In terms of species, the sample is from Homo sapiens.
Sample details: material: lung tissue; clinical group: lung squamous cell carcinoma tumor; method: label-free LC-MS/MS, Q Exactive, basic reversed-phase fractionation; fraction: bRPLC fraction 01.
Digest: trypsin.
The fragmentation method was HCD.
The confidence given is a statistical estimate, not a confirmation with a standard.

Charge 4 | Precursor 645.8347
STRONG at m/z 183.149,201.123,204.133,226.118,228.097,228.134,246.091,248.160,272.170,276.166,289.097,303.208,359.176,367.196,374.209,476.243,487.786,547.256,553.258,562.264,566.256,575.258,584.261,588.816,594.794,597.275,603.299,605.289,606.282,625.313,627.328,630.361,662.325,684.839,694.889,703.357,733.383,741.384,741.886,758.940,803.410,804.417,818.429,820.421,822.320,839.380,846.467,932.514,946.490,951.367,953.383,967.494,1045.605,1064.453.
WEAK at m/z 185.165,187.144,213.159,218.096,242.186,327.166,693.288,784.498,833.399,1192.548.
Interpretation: EDRYEEEIKVLSDKLKEAETR, probability 99%
Mods: none | Molecular formula: C110H182N30O41 | Theoretical neutral mass: 2579.3079 Da | Precursor error: +0.7 ppm | Explained intensity: 39% | Species: Homo sapiens | Residues whose order the peaks leave open: E1-E5, V10-L11, S12-D13, A18-E19, T20-R21
Fragment ions: 276.17: y2, 476.24: y4, 605.29: y5, 733.38: y6, 367.20: y6++, 846.47: y7, 487.79: y8++, 588.82: y10++, 694.89: y12++, 758.94: y13++, 693.29: b5, 822.32: b6, 951.37: b7, 1064.45: b8, 1192.55: b9